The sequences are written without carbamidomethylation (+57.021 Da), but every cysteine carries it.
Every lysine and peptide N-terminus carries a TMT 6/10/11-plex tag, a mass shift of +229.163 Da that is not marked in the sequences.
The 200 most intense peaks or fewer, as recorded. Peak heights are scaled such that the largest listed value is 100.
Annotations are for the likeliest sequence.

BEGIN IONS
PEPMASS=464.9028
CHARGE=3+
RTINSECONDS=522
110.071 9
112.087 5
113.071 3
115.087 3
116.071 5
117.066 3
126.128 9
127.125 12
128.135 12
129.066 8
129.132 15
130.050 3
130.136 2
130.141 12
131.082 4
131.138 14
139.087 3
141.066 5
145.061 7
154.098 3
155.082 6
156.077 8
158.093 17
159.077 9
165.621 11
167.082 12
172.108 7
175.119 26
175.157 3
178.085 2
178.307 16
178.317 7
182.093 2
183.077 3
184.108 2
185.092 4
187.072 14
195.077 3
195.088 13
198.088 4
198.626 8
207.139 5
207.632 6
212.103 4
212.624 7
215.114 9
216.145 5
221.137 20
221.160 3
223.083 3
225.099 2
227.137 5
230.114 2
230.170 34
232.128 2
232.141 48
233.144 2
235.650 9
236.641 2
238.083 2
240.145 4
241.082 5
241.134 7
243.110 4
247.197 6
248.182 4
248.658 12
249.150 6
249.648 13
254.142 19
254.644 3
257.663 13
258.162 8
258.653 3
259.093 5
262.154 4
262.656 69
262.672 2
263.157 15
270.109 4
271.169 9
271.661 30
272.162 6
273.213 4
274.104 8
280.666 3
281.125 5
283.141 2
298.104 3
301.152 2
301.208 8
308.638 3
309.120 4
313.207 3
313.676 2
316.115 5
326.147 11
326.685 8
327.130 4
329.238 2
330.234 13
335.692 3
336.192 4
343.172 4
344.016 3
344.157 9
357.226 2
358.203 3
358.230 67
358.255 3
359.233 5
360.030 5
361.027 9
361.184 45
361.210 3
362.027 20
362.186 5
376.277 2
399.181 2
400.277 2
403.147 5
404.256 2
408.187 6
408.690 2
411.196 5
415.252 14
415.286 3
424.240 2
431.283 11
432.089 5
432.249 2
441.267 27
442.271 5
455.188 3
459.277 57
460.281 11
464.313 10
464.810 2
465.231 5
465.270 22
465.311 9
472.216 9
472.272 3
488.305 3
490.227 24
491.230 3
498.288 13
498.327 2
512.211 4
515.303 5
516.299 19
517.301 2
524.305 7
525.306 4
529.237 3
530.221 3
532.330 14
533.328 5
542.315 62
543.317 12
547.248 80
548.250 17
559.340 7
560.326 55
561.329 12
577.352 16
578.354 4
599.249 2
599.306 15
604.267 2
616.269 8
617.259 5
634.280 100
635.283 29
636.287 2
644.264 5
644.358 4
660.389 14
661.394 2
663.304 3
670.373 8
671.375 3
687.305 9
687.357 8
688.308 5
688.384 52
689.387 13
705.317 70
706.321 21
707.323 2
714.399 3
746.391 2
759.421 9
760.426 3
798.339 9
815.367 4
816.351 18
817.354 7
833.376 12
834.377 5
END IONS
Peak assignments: 112.087 Imm-R-NH3, 117.066 internal SG-CO, 126.128 reporter ion, 127.125 reporter ion, 128.135 reporter ion, 129.132 reporter ion, 130.136 reporter ion, 130.141 reporter ion, 131.082 internal AS-CO, 131.138 reporter ion, 141.066 internal AS-H2O, 145.061 internal SG, 158.093 y1-NH3, 159.077 internal AS, 175.119 y1, 187.072 internal GE, 212.103 internal TQ-H2O, 215.114 y2-NH3, 230.114 internal TQ, 230.170 intact tag, 232.141 y2, 233.144 y2 iso1, 241.082 internal EE-H2O, 259.093 internal EE, 274.104 internal SGE, 283.141 internal TQA-H2O, 298.104 internal GEE-H2O, 301.152 internal TQA, 308.638 y6-H2O²⁺, 316.115 internal GEE, 330.234 a1, 343.172 y3-H2O, 344.157 y3-NH3, 358.230 b1, 359.233 b1 iso1, 361.184 y3, 362.186 y3 iso1, 403.147 internal SGEE, 408.187 y8-H2O²⁺, 408.690 y8-H2O²⁺ iso1, 431.283 a2, 441.267 b2-H2O, 442.271 b2-H2O iso1, 459.277 b2, 460.281 b2 iso1, 472.216 y4-H2O, 490.227 y4, 491.230 y4 iso1, 529.237 y5-H2O, 530.221 y5-NH3, 532.330 a3, 533.328 a3 iso1, 542.315 b3-H2O, 543.317 b3-H2O iso1, 547.248 y5, 548.250 y5 iso1, 560.326 b3, 561.329 b3 iso1, 616.269 y6-H2O, 617.259 y6-NH3, 634.280 y6, 635.283 y6 iso1, 636.287 y6 iso2, 660.389 a4, 661.394 a4 iso1, 670.373 b4-H2O, 671.375 b4-H2O iso1, 687.305 y7-H2O, 688.308 y7-H2O iso1, 688.384 b4, 689.387 b4 iso1, 705.317 y7, 706.321 y7 iso1, 707.323 y7 iso2, 759.421 b5, 760.426 b5 iso1, 815.367 y8-H2O, 816.351 y8-NH3, 817.354 y8-NH3 iso1, 833.376 y8, 834.377 y8 iso1
What it could be:
1. QTTQASGEEGR (almost certain, 99%)
Modifications: only the fixed ones | Theoretical neutral mass: 1391.6844 Da | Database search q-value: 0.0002 | Measured neutral mass: 1391.687 Da

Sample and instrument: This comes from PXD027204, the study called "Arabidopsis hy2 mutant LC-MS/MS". The origin of the sample is Arabidopsis thaliana. Conditions of this sample: strain: Col-4; material: seedlings; genotype: wild type; medium: half-strength Murashige and Skoog, 1% sucrose, agar; fraction: 5. The protein sample was treated with trypsin for digestion. The spectra come from Orbitrap Fusion Lumos, and fragmentation was by HCD.